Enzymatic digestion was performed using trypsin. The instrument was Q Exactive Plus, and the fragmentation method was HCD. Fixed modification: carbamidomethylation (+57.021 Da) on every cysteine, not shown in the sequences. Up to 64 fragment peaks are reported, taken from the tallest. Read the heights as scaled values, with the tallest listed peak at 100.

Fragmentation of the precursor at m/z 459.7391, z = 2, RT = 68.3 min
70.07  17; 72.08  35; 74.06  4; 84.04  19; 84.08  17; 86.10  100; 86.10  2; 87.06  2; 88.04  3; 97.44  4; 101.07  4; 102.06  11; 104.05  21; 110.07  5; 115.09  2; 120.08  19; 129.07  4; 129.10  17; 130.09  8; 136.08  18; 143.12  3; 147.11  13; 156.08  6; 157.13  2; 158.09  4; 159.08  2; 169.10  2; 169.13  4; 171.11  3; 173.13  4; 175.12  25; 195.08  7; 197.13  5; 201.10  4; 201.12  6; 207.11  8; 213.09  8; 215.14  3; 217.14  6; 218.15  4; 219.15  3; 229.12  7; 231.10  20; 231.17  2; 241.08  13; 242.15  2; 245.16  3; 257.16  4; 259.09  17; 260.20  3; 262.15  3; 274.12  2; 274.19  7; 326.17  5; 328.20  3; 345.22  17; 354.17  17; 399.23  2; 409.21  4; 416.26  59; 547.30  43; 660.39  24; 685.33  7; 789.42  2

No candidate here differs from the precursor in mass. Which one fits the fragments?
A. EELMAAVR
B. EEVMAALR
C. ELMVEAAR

Answer: A
Count the b and y ions that match: 8 for A, 4 for B and 2 for C.

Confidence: almost certain, 99%
Peak assignments:
Imm-L/I	86.10
y4	416.26
y5	547.30
Imm-V	72.08
y1	175.12
y6	660.39
Imm-M	104.05
a2	231.10
Imm-E-H2O	84.04
y3	345.22
b2	259.09
b3-H2O	354.17
b2-H2O	241.08
a1	102.06
y2	274.19
y2-NH3	257.16
y1-NH3	158.09
y3-NH3	328.20
int(AV)	171.11
int(AV-CO)	143.12
y4-NH3	399.23
int(MAA)	274.12
y7	789.42
int(AAV)	242.15